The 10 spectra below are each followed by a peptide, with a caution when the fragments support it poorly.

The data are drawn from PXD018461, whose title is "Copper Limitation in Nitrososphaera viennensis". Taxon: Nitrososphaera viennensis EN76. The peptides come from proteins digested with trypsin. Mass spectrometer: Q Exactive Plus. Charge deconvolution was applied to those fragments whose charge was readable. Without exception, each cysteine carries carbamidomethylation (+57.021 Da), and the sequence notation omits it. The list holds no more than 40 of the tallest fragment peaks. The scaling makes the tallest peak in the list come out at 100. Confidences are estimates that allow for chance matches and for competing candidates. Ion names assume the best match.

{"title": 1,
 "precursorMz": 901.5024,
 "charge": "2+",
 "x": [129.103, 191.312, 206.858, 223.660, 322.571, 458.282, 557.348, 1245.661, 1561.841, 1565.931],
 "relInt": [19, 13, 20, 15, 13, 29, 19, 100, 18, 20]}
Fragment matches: [(1245.66, "y10"), (458.28, "b4"), (557.35, "b5 +V"), (129.10, "y1-H2O")]
Best hit: KMVVVTQEYPRPVQK (tentative)

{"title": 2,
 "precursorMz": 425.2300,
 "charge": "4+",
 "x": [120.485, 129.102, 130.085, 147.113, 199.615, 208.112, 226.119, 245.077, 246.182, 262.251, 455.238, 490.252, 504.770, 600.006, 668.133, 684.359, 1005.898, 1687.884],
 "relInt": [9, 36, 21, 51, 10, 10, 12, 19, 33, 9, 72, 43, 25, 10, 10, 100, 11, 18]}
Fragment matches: [(147.11, "y1 +K"), (246.18, "y2 +V"), (490.25, "y4 +DE"), (684.36, "b6"), (455.24, "b8++ +PQ"), (504.77, "b9++ +V"), (129.10, "y1-H2O"), (130.09, "y1-NH3"), (226.12, "internal PQ"), (245.08, "internal DE")]
Best hit: GGIRYHPQVTVDEVK (good)
Calculated mass: 1696.8897 Da; Order not shown by the fragments: G1-H6, P7-Q8, T10-V11, D12-E13

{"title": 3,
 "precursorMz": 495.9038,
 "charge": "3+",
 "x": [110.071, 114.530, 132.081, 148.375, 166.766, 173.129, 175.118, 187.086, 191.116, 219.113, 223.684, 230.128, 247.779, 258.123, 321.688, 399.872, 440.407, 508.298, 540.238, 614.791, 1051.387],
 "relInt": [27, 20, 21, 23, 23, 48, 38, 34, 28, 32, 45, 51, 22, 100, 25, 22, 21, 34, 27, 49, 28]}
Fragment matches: [(175.12, "y1 +R"), (540.24, "y4 +DSY"), (614.79, "y11++"), (258.12, "b2 +AW"), (230.13, "a2")]
Best hit: AWLASSSKDDSYR (good)
Calculated mass: 1484.6896 Da; Order not shown by the fragments: A1-W2, L3-D9, D10-Y12

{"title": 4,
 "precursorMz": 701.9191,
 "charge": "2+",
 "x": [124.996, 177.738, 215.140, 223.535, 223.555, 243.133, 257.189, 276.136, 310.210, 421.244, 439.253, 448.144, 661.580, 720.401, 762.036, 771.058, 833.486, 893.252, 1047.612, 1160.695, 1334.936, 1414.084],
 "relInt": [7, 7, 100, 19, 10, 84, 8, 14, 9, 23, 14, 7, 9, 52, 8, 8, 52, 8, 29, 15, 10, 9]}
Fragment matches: [(720.40, "y6"), (833.49, "y7 +I"), (1047.61, "y9 +TL"), (1160.70, "y10 +L"), (243.13, "b2 +EL"), (439.25, "b4-H2O"), (215.14, "a2"), (276.14, "internal FQ")]
Best hit: ELLTLIFQNLAK (good)
Calculated mass: 1401.8232 Da; Order not shown by the fragments: E1-L2, T4-L5, F7-K12

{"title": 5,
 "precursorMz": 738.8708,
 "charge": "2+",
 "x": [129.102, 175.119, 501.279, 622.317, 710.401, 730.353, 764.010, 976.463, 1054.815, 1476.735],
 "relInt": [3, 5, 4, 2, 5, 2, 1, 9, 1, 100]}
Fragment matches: [(175.12, "y1 +R"), (622.32, "y4 +WFN"), (976.46, "y7 +PQE"), (501.28, "b5"), (730.35, "precursor-NH3++"), (1476.74, "precursor")]
Best hit: ASVSRPQEWFNR (good)
Calculated mass: 1475.7270 Da; Order not shown by the fragments: A1-R5, P6-E8, W9-N11

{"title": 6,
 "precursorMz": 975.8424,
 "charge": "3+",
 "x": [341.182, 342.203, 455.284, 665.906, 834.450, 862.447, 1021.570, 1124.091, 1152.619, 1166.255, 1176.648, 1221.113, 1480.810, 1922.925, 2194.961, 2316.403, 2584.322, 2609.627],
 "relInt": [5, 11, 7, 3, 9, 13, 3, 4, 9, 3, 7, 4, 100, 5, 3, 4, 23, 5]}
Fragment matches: [(1152.62, "y9"), (2584.32, "y21"), (342.20, "b3 +LLD")]
Best hit: LLDPPLHEFLPKEEDLMMQIFELK (tentative)

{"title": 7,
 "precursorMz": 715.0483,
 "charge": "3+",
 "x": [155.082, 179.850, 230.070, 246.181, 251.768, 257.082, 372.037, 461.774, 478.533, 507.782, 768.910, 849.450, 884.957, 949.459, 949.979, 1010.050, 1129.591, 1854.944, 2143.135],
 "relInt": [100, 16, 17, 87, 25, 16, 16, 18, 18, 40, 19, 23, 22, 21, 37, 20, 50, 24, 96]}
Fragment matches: [(246.18, "y2 +VK"), (507.78, "y9++"), (849.45, "y15++"), (155.08, "b2 +GP"), (1129.59, "b10"), (884.96, "b16++"), (768.91, "b14-H2O++"), (2143.14, "precursor")]
Best hit: GPYKGGIRYHPQVTVDEVK (good)
Calculated mass: 2142.1222 Da; Order not shown by the fragments: G1-P2, Y3-K4, G5-H10, P11-D16, V18-K19

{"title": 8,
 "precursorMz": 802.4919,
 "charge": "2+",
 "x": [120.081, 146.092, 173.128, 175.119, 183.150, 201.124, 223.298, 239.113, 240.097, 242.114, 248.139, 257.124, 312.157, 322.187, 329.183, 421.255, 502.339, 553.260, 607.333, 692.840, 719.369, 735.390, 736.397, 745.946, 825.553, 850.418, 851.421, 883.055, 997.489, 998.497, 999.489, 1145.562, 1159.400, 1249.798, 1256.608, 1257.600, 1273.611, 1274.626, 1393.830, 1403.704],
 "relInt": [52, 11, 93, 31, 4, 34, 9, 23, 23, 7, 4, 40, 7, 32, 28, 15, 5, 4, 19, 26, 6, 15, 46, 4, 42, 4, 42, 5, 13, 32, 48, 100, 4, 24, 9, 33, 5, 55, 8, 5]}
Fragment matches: [(175.12, "y1 +R"), (502.34, "y4 +TLI"), (825.55, "y7 +PLI"), (1249.80, "y11"), (1393.83, "y13 +GS"), (745.95, "y14++ +P"), (183.15, "a2")]
Best hit: IPGSPVDIPLITLIR (good)
Calculated mass: 1602.9709 Da; Order not shown by the fragments: G3-S4, P5-I8, P9-I11, T12-I14

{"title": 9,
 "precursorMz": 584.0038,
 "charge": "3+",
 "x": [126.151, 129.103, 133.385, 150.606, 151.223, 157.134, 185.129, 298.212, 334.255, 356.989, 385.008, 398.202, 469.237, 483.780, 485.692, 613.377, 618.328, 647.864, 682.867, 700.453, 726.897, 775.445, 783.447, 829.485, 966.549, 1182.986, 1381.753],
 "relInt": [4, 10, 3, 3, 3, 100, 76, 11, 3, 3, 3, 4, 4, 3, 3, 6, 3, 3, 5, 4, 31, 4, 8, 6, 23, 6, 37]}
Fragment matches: [(700.45, "y6"), (829.49, "y7 +E"), (966.55, "y8 +H"), (483.78, "y8++"), (647.86, "y12++"), (1381.75, "y13 +S"), (726.90, "y14++ +A"), (783.45, "y15++ +L"), (185.13, "b2 +AL"), (298.21, "b3 +L"), (129.10, "y1-H2O"), (682.87, "y13-NH3++"), (157.13, "a2")]
Best hit: ALLASGASIHEINAVRK (good)
Calculated mass: 1748.9897 Da; Order not shown by the fragments: A1-L2, G6-I9, I12-K17

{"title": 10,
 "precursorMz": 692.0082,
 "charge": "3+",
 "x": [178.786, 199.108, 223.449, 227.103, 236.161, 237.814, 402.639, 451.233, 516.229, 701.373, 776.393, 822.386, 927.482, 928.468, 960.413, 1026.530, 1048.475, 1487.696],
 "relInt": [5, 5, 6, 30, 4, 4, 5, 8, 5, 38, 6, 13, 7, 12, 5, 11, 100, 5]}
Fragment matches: [(822.39, "y7"), (1048.48, "y9 +PE"), (701.37, "b7"), (927.48, "b9 +PE"), (1026.53, "b10 +V"), (516.23, "y9-NH3++"), (199.11, "internal PE-CO"), (227.10, "internal PE"), (451.23, "internal PPGQA")]
Best hit: LHPPGQAPEVPENGFQNSR (tentative)